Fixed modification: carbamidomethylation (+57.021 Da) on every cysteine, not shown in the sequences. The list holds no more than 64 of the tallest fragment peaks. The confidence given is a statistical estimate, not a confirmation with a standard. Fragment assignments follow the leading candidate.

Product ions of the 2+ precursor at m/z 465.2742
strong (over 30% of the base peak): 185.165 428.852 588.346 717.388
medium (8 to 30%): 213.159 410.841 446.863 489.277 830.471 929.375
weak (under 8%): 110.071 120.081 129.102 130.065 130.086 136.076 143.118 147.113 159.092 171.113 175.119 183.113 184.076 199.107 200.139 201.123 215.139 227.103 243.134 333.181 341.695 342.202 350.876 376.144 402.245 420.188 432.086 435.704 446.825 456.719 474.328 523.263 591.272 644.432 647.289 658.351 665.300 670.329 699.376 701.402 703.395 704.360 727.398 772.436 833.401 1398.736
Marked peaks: y1 = 175.119; a2 = 185.165; b2 = 213.159; IE-CO internal = 215.139; IE internal = 243.134; b3 = 342.202; y3 = 402.245; y4 = 489.277; y5 = 588.346; y6-H2O = 699.376; y6 = 717.388; y7 = 830.471
Top hit: VIEVSNLR 99%
Molecular formula: C40H72N12O13
Theoretical neutral mass: 928.5342 Da
Precursor error: -0.4 ppm
Matched intensity: 55%
Backbone bonds with an ion: 6 of 7
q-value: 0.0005
Measured neutral mass: 928.534 Da
Stretches of unproven order: N6-L7

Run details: Digested with trypsin. Acquisition instrument: Orbitrap Fusion Lumos. Multiply charged fragments may be listed at their singly charged m/z, since the data were charge-deconvoluted.